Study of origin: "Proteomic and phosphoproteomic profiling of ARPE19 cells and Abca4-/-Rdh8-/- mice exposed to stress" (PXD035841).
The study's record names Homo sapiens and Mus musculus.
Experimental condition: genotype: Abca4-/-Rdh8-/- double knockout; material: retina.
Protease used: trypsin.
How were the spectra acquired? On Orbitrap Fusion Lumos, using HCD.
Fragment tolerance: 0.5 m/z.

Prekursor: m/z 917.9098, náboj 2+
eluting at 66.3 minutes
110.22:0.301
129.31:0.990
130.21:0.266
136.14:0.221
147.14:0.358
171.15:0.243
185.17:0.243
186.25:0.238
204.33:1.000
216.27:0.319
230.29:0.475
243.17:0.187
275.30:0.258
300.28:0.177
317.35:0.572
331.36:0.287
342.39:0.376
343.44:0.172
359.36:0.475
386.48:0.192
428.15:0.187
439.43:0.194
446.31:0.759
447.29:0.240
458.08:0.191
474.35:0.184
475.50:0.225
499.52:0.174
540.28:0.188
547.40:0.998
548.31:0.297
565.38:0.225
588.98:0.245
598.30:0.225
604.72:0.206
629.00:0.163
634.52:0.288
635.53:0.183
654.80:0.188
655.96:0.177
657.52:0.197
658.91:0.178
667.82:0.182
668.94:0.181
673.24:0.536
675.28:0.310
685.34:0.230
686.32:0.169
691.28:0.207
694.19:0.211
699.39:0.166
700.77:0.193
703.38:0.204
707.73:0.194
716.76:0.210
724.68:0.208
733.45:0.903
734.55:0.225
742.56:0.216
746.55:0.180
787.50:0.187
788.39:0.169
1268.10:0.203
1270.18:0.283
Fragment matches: 147.14 [y1 +K] | 204.33 [y2 +G] | 317.35 [y3 +L] | 446.31 [y4 +E] | 547.40 [y5 +T] | 733.45 [y6 +W] | 230.29 [b2 +DN] | 359.36 [b3 +E] | 474.35 [b4 +D] | 703.38 [b6 +DN] | 129.31 [y1-H2O] | 300.28 [y3-NH3] | 685.34 [b6-H2O] | 331.36 [a3] | 675.28 [a6] | 447.29 [y4 isotope] | 548.31 [y5 isotope] | 734.55 [y6 isotope]
Call: DNEDDNQTGLWTELGK
ID confidence: very strong
Other contenders: none
Mods: none
Chemical formula: C76H115N21O32
Precursor mass error: +1.8 ppm
Explained intensity: 46%
Bonds covered: 10 of 15
Species: Mus musculus
Order taken from the database: D1-N2, D5-N6, Q7-L10